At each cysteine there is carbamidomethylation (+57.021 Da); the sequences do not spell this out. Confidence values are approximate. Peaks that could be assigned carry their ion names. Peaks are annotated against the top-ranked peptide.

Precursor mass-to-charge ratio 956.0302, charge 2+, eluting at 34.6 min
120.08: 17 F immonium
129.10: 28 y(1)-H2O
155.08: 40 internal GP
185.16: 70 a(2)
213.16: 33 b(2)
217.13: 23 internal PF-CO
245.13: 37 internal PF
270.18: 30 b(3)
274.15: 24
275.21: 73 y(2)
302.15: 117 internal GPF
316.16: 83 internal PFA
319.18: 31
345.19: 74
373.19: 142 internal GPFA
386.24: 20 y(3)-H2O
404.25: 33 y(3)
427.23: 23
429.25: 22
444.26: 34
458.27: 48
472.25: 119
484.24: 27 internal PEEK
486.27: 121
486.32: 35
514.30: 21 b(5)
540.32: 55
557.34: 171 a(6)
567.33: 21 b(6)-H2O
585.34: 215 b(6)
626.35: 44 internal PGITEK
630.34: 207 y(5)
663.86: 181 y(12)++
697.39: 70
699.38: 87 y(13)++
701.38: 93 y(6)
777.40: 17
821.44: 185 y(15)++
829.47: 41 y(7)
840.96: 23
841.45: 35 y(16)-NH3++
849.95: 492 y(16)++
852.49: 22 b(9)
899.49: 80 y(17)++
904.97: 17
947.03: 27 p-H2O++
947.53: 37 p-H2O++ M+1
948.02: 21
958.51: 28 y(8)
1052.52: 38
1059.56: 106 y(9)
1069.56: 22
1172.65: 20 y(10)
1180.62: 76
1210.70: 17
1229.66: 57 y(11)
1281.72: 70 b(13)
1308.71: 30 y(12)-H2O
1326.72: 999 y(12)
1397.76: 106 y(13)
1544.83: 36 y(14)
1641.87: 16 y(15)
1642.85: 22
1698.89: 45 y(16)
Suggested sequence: LVGPFAPGITEKAPEEKK
How sure: 99%
Next best: nothing close
Elemental formula: C88H143N21O26; Cleavages seen: 15 of 17; Protein's organism: Homo sapiens; Precursor neutral mass: 1910.046 Da

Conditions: Source species: Homo sapiens. Method used for fragmentation: HCD.